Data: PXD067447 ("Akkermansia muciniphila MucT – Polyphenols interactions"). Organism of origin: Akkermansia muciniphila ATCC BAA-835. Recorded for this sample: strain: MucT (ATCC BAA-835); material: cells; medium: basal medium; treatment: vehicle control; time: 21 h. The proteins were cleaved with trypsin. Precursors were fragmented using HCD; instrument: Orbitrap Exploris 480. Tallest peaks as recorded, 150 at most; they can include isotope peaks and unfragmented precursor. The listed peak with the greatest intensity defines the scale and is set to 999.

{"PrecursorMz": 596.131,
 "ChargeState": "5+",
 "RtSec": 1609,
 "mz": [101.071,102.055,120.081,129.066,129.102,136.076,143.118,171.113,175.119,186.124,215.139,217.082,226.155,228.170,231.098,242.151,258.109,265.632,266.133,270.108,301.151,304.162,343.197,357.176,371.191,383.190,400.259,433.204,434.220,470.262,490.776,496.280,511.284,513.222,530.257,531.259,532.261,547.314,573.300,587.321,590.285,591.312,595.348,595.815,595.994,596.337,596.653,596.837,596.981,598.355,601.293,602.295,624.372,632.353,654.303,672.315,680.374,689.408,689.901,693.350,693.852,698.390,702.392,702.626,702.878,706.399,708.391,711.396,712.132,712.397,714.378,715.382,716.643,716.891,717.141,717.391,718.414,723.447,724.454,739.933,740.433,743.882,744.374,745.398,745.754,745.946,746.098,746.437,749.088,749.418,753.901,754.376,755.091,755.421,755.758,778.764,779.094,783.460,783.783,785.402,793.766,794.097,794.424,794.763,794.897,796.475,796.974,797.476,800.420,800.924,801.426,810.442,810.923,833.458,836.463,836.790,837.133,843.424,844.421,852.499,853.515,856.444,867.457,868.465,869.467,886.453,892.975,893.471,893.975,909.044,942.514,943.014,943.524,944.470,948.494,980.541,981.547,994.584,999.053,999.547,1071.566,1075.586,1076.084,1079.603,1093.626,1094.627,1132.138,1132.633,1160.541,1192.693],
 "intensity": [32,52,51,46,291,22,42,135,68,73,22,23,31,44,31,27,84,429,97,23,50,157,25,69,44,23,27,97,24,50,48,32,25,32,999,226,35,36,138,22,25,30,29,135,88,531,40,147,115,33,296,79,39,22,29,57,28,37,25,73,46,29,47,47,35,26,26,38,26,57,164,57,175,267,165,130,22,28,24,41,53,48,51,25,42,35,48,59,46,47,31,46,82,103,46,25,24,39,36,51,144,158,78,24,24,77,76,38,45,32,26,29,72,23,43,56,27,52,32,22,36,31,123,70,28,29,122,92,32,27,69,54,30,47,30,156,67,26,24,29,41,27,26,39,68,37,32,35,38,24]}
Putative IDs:
1) IGAEVKPGDILVGKITPKSETELAPEER - 99%
Modifications: none
Formula: C131H222N34O44
Backbone bonds with an ion: 21 of 27
Source protein: DNA-directed RNA polymerase subunit beta (rpoB, B2UQY2)
Organism: Akkermansia muciniphila
Neutral mass: 2975.619 Da
Peaks accounted for: 101.07 is internal-GA-CO | 102.06 is E immonium | 129.07 is internal-GA | 143.12 is a2 | 171.11 is b2 | 175.12 is y1 | 186.12 is internal-GK | 215.14 is internal-IT | 217.08 is internal-SE | 226.16 is internal-KP | 228.17 is internal-VK | 231.10 is internal-ET | 242.15 is b3 | 258.11 is internal-GAE | 265.63 is y4^2 | 266.13 is y4^2 iso1 | 270.11 is internal-PGD | 301.15 is y5^2 | 304.16 is y2 | 343.20 is a4 | 357.18 is internal-GAEV | 371.19 is b4 | 383.19 is internal-PGDI | 400.26 is internal-GKIT | 433.20 is y3 | 470.26 is b5 | 490.78 is b10^2 | 496.28 is internal-PGDIL | 530.26 is y4 | 531.26 is y4 iso1 | 532.26 is y4 iso2 | 547.31 is b11^2 | 595.35 is internal-PGDILV | 598.36 is b6 | 601.29 is y5 | 602.30 is y5 iso1 | 689.41 is b14^2 | 693.35 is y12^2 | 693.85 is y12^2 iso1 | 714.38 is y6 | 715.38 is y6 iso1 | 745.95 is b15^2 | 755.09 is b22^3 | 755.42 is b22^3 iso1 | 755.76 is b22^3 iso2 | 793.77 is y22^3 | 794.10 is y22^3 iso1 | 796.48 is b16^2 | 796.97 is b16^2 iso1 | 797.48 is b16^2 iso2 | 800.42 is y14^2 | 800.92 is y14^2 iso1 | 801.43 is y14^2 iso2 | 836.46 is y23^3 | 836.79 is y23^3 iso1 | 843.42 is y7 | 844.42 is y7 iso1 | 867.46 is b9 | 868.47 is b9 iso1 | 869.47 is b9 iso2 | 892.98 is y16^2 | 893.47 is y16^2 iso1 | 893.98 is y16^2 iso2 | 909.04 is b18^2 | 942.51 is y17^2 | 943.01 is y17^2 iso1 | 944.47 is y8 | 980.54 is b10 | 981.55 is b10 iso1 | 999.05 is y18^2 | 999.55 is y18^2 iso1 | 1093.63 is b11 | 1094.63 is b11 iso1 | 1132.14 is b22^2 | 1132.63 is b22^2 iso1 | 1160.54 is y10 | 1192.69 is b12